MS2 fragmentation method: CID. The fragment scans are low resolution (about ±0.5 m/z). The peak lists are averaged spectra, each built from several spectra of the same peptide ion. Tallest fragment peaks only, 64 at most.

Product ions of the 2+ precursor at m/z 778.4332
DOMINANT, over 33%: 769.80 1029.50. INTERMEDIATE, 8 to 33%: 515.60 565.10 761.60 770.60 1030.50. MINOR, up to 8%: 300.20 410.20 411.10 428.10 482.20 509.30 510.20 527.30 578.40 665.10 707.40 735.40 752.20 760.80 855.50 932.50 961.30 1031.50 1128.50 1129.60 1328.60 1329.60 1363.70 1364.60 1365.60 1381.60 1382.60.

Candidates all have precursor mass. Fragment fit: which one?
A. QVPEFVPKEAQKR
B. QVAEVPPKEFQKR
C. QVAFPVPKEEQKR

(B)

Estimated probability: 0.99
What each peak is: 769.80 -> precursor-H2O²⁺ | 1029.50 -> y_8 | 1030.50 -> y_8 iso1 | 565.10 -> y_9²⁺ | 515.60 -> y_8²⁺ | 1364.60 -> b_12-NH3 | 665.10 -> y_11²⁺ | 1128.50 -> y_9 | 509.30 -> b_5-H2O | 1365.60 -> b_12-NH3 iso1 | 578.40 -> y_4 | 411.10 -> b_4-NH3 | 410.20 -> b_4-H2O | 1363.70 -> b_12-H2O | 932.50 -> y_7 | 1129.60 -> y_9 iso1 | 707.40 -> y_5 | 527.30 -> b_5